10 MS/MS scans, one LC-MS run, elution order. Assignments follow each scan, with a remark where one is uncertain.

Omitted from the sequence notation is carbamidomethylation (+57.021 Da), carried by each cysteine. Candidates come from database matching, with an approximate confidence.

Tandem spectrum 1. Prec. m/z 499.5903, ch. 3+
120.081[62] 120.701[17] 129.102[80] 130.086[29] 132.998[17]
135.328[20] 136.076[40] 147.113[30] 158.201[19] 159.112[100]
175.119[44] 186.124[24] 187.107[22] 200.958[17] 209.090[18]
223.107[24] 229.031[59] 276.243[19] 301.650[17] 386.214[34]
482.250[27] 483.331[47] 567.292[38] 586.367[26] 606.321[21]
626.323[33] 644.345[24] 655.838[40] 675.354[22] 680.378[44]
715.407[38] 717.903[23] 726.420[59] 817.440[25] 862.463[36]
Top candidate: SVLENHHLSAAYR, good, 90%
Calculated mass: 1495.7532 Da | Mass error: -2.7 ppm | Share of listed intensity explained: 30% | From protein: Dual specificity calcium/calmodulin-dependent 3',5'-cyclic nucleotide phosphodiesterase 1C (PDE1C, Q14123)
Peak labels:
175.119  y1
567.292  y5
680.378  y6
817.440  y7
655.838  y11^2
187.107  b2
159.112  a2
136.076  Imm-Y

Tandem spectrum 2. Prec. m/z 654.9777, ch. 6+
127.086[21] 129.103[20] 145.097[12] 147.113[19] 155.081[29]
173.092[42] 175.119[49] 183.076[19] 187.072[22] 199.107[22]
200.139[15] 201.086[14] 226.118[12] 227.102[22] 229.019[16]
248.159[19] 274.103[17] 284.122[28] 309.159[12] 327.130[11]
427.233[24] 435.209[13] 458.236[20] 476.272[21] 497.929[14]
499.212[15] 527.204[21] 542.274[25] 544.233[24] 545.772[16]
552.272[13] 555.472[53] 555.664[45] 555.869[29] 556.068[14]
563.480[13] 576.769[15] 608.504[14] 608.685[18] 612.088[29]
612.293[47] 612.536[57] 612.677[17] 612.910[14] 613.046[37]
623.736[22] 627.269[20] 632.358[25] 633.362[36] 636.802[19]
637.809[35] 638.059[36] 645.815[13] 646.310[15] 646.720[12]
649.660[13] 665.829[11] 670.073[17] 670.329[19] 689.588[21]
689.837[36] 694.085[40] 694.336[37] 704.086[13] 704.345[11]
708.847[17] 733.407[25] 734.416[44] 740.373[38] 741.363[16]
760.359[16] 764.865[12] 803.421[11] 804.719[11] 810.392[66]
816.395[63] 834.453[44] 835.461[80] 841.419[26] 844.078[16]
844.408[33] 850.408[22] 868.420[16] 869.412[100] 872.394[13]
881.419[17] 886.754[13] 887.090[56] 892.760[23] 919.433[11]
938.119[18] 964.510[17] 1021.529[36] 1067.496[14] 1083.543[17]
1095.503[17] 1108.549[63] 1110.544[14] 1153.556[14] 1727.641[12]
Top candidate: ATERPGQEPEGPGATPAGERDDQSPDSVPERPRPADR, good, 90%
Calculated mass: 3923.8383 Da | Mass error: -4.0 ppm | Share of listed intensity explained: 23% | From protein: Kinase non-catalytic C-lobe domain-containing protein 1 (KNDC1, Q76NI1)
Peak labels:
175.119  y1
427.233  y11^3
497.929  y13^3
646.310  y17^3
741.363  y19^3
760.359  y20^3
816.395  y22^3
892.760  y25^3
173.092  b2
458.236  b4
740.373  b7
869.412  b8
435.209  b8^2
1095.503  b10
576.769  b11^2
155.081  b2-H2O
284.122  b3-H2O
145.097  a2
841.419  a8
226.118  int(PGA)
Likely co-fragmented peptide: EASGETTGVDITK (2+, m/z 654.32): y1 147.113, b2 201.086, y2 248.159, y4 476.272, y6 632.358, y7 733.407, y8 834.453

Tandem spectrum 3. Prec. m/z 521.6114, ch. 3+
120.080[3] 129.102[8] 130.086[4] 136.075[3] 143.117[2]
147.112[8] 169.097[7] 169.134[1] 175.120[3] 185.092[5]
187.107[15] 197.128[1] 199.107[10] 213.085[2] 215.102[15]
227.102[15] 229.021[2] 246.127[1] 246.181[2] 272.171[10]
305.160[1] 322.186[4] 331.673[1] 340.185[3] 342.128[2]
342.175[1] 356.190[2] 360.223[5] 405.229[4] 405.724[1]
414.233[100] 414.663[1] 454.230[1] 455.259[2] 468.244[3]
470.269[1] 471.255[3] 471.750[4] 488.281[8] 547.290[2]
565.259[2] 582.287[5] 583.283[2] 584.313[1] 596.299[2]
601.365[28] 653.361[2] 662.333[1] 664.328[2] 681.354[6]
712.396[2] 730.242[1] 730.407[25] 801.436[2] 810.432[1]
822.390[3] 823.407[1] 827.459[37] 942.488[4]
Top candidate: no confident match

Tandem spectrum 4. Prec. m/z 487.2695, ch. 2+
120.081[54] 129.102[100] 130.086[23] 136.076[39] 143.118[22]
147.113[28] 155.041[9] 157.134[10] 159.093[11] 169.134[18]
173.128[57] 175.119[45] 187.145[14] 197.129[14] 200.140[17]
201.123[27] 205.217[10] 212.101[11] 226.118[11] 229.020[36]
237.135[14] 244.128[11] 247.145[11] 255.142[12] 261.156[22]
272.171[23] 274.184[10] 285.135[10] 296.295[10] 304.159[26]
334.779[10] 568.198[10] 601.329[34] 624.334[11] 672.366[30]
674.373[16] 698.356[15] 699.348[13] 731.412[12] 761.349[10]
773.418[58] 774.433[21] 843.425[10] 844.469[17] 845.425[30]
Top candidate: SLTALSEPR, fair, 80%
Peak labels:
175.119  y1
272.171  y2
601.329  y5
672.366  y6
773.418  y7
201.123  b2
255.142  y2-NH3
173.128  a2

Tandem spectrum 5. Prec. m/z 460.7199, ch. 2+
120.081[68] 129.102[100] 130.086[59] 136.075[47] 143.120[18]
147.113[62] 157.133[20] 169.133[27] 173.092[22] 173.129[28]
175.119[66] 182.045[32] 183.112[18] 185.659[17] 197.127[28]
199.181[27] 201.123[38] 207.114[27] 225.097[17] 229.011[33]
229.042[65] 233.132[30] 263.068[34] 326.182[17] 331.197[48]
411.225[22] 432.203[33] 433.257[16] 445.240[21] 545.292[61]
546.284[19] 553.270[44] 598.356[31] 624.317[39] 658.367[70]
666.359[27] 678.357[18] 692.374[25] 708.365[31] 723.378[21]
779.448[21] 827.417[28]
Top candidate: DM(ox)LLCPR, fair, 70%
Peak labels:
175.119  y1
432.203  y3
545.292  y4
658.367  y5
263.068  b2

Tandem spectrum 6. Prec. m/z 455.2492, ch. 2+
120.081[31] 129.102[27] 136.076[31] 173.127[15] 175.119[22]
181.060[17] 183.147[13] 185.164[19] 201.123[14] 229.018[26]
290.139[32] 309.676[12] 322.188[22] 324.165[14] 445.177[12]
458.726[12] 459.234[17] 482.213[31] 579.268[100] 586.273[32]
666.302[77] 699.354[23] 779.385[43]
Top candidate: unknown

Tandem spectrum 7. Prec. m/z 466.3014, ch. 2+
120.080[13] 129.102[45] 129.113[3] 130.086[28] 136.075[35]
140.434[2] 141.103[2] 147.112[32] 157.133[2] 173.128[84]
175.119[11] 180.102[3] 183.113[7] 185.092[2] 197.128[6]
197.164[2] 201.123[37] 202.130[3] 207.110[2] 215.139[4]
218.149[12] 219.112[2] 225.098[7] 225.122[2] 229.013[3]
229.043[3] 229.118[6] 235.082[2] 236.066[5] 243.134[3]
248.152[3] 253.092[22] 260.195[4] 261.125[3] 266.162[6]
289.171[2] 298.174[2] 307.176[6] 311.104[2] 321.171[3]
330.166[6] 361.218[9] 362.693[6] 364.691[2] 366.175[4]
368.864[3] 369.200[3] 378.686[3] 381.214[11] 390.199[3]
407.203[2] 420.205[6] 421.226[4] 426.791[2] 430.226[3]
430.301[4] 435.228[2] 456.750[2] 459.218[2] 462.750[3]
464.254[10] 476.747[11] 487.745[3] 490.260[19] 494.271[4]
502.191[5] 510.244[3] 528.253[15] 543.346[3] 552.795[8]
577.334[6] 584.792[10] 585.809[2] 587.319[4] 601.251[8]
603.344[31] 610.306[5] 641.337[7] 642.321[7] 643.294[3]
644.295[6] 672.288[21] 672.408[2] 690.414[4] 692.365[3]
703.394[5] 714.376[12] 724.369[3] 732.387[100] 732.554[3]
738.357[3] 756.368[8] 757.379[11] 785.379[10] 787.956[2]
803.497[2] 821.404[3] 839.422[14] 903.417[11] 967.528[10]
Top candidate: KIFPSVIK, fair, 65%
Peak labels:
147.112  y1
260.195  y2
543.346  y5
690.414  y6
803.497  y7
672.408  b6
129.102  y1-H2O
130.086  y1-NH3
215.139  y4-NH3^2
120.080  Imm-F
Likely co-fragmented peptide: LDHKFDLM(ox)YAK (3+, m/z 466.23): y2 218.149, b2 229.118, b3 366.175, y3 381.214, b4 494.271, b5 641.337, y7 903.417

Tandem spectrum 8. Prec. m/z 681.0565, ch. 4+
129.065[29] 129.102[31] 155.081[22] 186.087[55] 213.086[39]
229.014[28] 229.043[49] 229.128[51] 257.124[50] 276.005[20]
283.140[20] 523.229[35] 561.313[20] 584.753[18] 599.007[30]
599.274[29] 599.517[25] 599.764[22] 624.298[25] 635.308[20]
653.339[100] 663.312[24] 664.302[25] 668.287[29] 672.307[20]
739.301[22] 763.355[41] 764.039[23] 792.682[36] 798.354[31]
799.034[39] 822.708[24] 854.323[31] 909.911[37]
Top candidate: not identified

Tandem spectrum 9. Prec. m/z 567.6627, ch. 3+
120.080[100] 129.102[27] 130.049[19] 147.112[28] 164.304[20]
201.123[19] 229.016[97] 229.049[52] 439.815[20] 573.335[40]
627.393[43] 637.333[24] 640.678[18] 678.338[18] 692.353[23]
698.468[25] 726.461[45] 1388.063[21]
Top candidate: none found

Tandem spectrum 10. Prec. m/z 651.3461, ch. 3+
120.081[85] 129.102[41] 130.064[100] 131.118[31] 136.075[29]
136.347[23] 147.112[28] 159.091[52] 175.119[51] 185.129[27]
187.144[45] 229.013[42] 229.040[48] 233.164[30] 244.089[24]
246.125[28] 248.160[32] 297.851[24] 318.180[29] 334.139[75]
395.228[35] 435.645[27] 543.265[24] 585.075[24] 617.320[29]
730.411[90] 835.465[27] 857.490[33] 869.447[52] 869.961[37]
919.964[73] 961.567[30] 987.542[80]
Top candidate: ITELRPFNSWEALFTK, good, 90%
Calculated mass: 1951.0203 Da | Mass error: -2.0 ppm | Share of listed intensity explained: 34% | From protein: SWI/SNF-related matrix-associated actin-dependent regulator of chromatin subfamily A containing DEAD/H box 1 (SMARCAD1, Q9H4L7)
Peak labels:
147.112  y1
248.160  y2
395.228  y3
869.447  y14^2
919.964  y15^2
857.490  b7
129.102  y1-H2O
187.144  a2
120.081  Imm-F
159.091  Imm-W

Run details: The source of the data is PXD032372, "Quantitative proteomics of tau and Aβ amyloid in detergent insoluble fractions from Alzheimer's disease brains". The sample analysed here came from Homo sapiens. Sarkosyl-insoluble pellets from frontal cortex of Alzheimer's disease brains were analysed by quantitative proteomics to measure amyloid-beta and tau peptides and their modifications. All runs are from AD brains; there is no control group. Sample conditions: material: frontal cortex; clinical group: Alzheimer's disease. Proteins were subjected to digestion with trypsin. Fragment spectra were generated by HCD and measured on Orbitrap Eclipse.